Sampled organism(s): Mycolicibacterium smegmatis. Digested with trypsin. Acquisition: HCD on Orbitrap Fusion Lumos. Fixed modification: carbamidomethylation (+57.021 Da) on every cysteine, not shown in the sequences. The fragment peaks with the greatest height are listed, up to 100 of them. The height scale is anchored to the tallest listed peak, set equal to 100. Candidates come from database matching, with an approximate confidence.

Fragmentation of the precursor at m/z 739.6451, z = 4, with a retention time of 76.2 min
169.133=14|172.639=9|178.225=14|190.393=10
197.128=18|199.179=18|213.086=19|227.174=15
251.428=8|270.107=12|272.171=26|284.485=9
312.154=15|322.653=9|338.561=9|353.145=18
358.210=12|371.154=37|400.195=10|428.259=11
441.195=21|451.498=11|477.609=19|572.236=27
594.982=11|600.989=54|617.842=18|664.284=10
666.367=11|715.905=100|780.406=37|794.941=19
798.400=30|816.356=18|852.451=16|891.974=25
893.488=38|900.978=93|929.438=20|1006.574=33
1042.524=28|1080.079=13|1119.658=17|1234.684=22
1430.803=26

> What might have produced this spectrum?
ILPVEDMPFLPDGTPVDIILNTHGVPR (0.99)

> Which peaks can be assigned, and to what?
715.91	y13^2
900.98	y17^2
600.99	y17^3
893.49	y8
371.15	internal PDGT
780.41	y7
1006.57	y9
798.40	b7
1042.52	b9
572.24	internal PVEDM
1430.80	y13
272.17	y2
891.97	y17-18^2
1234.68	y11
441.20	internal PVED
794.94	y15^2
213.09	internal PD
477.61	y13^3
197.13	internal PV
199.18	a2
617.84	y11^2
1119.66	y10
852.45	y16^2
312.15	internal PVD
227.17	b2
169.13	internal PV-28
358.21	internal PFL
270.11	internal PDG
428.26	y4
666.37	y6

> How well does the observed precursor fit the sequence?
The mass error is -2.1 ppm, as the calculated m/z is 739.6467.